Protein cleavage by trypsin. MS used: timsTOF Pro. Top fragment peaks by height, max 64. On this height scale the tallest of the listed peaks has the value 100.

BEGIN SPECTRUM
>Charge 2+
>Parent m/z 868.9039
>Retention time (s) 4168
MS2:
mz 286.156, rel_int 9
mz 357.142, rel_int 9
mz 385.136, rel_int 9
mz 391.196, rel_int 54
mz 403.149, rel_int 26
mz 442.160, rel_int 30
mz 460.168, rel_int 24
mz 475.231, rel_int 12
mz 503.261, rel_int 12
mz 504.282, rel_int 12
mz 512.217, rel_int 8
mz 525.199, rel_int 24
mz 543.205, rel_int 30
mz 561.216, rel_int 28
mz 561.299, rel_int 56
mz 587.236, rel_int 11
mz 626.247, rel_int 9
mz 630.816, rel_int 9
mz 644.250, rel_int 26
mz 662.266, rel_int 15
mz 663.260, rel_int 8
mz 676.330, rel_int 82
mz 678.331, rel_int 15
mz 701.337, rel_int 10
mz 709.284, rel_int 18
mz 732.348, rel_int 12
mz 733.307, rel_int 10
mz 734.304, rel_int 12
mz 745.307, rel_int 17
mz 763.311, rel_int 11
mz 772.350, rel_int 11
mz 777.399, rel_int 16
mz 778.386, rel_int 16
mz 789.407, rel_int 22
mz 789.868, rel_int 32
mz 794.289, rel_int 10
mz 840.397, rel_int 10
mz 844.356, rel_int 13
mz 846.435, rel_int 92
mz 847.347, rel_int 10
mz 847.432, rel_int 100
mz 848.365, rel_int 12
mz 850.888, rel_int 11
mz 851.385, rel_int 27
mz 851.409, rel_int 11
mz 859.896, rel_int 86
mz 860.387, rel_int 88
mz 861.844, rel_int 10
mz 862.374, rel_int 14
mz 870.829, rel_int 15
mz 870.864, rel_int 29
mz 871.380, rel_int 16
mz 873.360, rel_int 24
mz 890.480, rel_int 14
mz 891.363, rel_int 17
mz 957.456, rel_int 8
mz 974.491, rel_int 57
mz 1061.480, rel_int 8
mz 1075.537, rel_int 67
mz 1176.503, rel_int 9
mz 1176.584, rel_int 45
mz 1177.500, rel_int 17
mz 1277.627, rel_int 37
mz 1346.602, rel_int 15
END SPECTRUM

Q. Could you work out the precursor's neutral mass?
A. From (m/z − 1.00728) × 2 we get 1735.793 Da.

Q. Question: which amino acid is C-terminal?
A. It is arginine (R).

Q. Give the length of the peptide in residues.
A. It has 17 residues.

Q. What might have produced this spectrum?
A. GTDGETTTQGLDGLSER, probability 0.99

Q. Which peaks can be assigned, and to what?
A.
mz,ion
286.156,y2-H2O
391.196,y3
403.149,int(TDGE)
442.160,b5-H2O
460.168,b5
504.282,y4
543.205,b6-H2O
561.216,b6
561.299,y5
630.816,y12-NH3(2+)
644.250,b7-H2O
662.266,b7
676.330,y6
732.348,y14(2+)
745.307,b8-H2O
763.311,b8
789.407,y7
789.868,y15(2+)
840.397,y16(2+)
846.435,y8
847.432,y8 iso1
859.896,prec-H2O(2+)
860.387,prec-NH3(2+)
873.360,b9-H2O
891.363,b9
957.456,y9-NH3
974.491,y9
1061.480,b11
1075.537,y10
1176.503,b12
1176.584,y11
1277.627,y12
1346.602,b14

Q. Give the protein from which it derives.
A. Fructose-bisphosphate aldolase C (ALDOC, P09972), residues 118 to 134.